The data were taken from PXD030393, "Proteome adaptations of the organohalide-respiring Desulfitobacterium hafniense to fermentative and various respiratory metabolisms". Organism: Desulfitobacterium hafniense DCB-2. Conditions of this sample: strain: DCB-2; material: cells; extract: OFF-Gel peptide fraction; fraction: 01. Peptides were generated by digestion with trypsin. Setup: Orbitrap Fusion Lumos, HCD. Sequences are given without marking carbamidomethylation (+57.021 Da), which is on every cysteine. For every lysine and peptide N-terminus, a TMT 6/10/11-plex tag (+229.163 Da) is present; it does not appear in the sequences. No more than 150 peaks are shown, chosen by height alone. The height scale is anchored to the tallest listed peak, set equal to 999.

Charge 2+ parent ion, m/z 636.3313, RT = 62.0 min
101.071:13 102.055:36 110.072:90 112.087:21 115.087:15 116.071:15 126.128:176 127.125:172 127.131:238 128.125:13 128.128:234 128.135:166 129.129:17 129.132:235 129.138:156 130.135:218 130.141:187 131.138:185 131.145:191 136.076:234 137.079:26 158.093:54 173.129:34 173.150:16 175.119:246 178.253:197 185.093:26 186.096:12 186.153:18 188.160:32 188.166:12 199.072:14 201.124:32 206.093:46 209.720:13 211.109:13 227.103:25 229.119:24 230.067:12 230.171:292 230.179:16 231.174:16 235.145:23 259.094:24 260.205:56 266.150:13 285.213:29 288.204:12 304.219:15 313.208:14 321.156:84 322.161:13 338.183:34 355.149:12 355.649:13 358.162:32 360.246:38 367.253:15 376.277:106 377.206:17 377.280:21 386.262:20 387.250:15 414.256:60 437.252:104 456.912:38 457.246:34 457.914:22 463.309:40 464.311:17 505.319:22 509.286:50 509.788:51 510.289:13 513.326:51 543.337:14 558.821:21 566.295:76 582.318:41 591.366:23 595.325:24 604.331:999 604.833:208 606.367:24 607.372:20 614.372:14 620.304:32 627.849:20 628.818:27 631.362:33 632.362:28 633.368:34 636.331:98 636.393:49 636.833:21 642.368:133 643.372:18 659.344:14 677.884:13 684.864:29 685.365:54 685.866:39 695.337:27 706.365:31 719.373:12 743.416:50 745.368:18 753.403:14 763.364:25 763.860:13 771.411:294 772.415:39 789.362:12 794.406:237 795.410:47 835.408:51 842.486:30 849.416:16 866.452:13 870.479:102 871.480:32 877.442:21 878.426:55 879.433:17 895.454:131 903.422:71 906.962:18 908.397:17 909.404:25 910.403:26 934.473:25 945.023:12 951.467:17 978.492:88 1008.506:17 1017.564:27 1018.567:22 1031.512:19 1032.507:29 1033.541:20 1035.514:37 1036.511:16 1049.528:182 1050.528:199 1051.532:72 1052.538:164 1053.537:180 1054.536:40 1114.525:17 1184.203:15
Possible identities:
#1 M(+15.99)TVEEVYR (prob. 99%)
Modified residues: oxidation on M1; Chemical formula: C52[13C]4H91N12[15N]O18S; Explained intensity: 64%; Backbone bonds with an ion: 7 of 7; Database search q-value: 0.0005; Protein: Band 7 protein (Dhaf_3314, B8G2I2); Taxon: Desulfitobacterium hafniense; Specificity: one end was not made by the enzyme; Order not shown by the fragments: none
Ion assignments:
y1: 175.119
y2: 338.183
y3: 437.252
y4: 566.295
y5: 695.337
y6: 794.406
y7: 895.454
b1: 377.206
b4: 706.365
b5: 835.408
b6: 934.473
y1-17: 158.093
y2-17: 321.156
y7-18: 877.442
y7-17: 878.426
b2-64: 414.256
b3-64: 513.326
b4-64: 642.368
b5-64: 771.411
b6-64: 870.479
b7-64: 1033.541
precursor-64(2+): 604.331
precursor(2+): 636.331
internal-VEE: 358.162
imm(E): 102.055
imm(R-17): 112.087
imm(Y): 136.076
intact tag: 230.171
tag reporter: 126.128
tag reporter: 127.125
tag reporter: 127.131
tag reporter: 128.125
tag reporter: 128.128
tag reporter: 128.135
tag reporter: 129.129
tag reporter: 129.132
tag reporter: 129.138
tag reporter: 130.135
tag reporter: 130.141
tag reporter: 131.138
tag reporter: 131.145
imm(Y) isotope: 137.079
intact tag isotope: 231.174
y2-17 isotope: 322.161
precursor-64(2+) isotope: 604.833
precursor(2+) isotope: 636.833
b4-64 isotope: 643.372
b5-64 isotope: 772.415
y6 isotope: 795.410
b6-64 isotope: 871.480
y7-17 isotope: 879.433